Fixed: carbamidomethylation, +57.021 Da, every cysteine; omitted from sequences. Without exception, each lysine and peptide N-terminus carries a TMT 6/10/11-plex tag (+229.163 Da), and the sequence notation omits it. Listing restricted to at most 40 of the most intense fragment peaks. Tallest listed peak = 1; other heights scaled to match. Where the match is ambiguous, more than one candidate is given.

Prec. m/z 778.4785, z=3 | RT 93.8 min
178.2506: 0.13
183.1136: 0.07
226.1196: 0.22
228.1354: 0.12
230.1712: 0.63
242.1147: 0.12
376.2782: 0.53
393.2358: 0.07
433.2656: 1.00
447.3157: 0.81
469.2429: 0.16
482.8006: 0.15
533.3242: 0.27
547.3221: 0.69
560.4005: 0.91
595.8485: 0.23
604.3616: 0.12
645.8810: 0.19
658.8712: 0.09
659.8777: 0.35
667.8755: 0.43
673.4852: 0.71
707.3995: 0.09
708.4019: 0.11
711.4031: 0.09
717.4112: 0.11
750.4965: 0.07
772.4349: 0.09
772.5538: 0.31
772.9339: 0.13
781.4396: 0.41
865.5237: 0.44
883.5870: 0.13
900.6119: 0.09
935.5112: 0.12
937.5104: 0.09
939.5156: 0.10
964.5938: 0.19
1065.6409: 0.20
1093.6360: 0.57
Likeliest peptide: YKDVEP[Oxidation]QVQVILAK, tentative, 45%
Neutral mass: 2332.414 Da
Annotation: 228.14 = int. QV; 230.17 = intact tag; 242.11 = int. P[Oxidation]Q; 376.28 = y1; 393.24 = b1; 433.27 = b3²⁺; 447.32 = y2; 469.24 = int. P[Oxidation]QVQ; 482.80 = b4²⁺; 547.32 = b5²⁺; 560.40 = y3; 658.87 = b7-H2O²⁺; 667.88 = b7²⁺; 673.49 = y4; 708.40 = b8-H2O²⁺; 717.41 = b8²⁺; 750.50 = b2; 772.43 = b9-H2O²⁺; 772.55 = y5; 772.93 = b9-NH3²⁺; 781.44 = b9²⁺; 865.52 = b3; 883.59 = y6-NH3; 900.61 = y6; 964.59 = b4; 1065.64 = a5; 1093.64 = b5

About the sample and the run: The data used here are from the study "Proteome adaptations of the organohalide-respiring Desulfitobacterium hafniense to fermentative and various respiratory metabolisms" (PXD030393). Sample organism: Desulfitobacterium hafniense DCB-2. Experimental condition: strain: DCB-2; material: cells; extract: OFF-Gel peptide fraction; fraction: 07. Digested with trypsin. Acquisition: HCD on Orbitrap Fusion Lumos.